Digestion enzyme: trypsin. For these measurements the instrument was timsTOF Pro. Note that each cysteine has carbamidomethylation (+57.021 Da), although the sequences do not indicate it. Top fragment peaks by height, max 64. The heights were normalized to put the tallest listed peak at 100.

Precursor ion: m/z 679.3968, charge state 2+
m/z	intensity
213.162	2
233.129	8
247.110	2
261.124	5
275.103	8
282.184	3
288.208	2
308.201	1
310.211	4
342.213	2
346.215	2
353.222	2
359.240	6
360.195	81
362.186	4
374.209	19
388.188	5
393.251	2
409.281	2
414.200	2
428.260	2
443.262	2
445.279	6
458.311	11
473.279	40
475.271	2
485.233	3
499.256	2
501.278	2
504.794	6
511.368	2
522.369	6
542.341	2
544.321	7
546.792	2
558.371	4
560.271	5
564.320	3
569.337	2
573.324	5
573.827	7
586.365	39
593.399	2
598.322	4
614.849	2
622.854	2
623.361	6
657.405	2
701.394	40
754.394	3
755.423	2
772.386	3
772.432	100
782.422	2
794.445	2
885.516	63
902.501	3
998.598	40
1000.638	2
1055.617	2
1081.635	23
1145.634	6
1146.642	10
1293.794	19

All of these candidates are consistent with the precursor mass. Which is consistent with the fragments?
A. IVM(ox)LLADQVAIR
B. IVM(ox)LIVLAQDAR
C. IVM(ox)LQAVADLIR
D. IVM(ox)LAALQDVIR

The answer is IVM(ox)LLADQVAIR, option A.

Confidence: 0.99
Peak annotations:
213.162	b2
247.110	int VM(ox)
288.208	y2
342.213	y3-NH3
359.240	y3
360.195	b3
374.209	int M(ox)LL
409.281	b4-CH4SO
414.200	int ADQV
443.262	y8++
458.311	y4
473.279	b4
522.369	b5-CH4SO
558.371	a5
564.320	y10-H2O++
569.337	y5-NH3
573.324	y10++
573.827	y10++ isotope
586.365	b5
593.399	b6-CH4SO
622.854	y11++
657.405	b6
701.394	y6
772.432	b7
885.516	y8
998.598	y9
1081.635	y10-CH4SO
1145.634	y10